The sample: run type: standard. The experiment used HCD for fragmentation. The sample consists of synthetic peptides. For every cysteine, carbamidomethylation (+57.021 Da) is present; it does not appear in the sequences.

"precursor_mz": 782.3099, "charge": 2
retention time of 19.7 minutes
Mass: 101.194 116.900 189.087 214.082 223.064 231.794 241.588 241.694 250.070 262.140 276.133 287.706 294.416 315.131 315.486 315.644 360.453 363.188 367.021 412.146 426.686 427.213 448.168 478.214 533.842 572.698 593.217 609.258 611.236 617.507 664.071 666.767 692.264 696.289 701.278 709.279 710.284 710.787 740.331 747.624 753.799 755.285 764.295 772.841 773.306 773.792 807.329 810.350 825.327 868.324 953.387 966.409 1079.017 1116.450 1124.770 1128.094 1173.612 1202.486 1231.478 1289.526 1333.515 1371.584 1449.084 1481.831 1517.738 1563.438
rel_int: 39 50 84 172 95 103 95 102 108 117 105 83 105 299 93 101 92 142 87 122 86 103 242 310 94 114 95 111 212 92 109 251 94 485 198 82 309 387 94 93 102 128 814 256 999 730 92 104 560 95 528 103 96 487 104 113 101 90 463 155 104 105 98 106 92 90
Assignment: GSSTDYQESMDTDK 99%
Modifications: none | Molecular formula: C61H94N16O30S | Calculated mass: 1562.6042 Da | Precursor mass error: +0.6 ppm | Intensity explained: 60% | Backbone bonds with an ion: 12 of 13 | Observed mass: 1562.605 Da | Order not fixed by the main ion series: D13-K14
What each peak is: {"y2": 262.14, "y3": 363.19, "y4": 478.21, "y5": 609.26, "y6": 696.29, "y7": 825.33, "y8": 953.39, "y9": 1116.45, "y10": 1231.48, "y11^2": 666.77, "y12^2": 710.28, "y13^2": 753.80, "b5": 448.17, "b6": 611.24, "b8": 868.32, "y7-18": 807.33, "y12-18^2": 701.28, "b3-18": 214.08, "b4-18": 315.13, "b6-18": 593.22, "parent-18^2": 773.31, "parent-17^2": 773.79, "internal ST": 189.09, "y12^2 isotope": 710.79}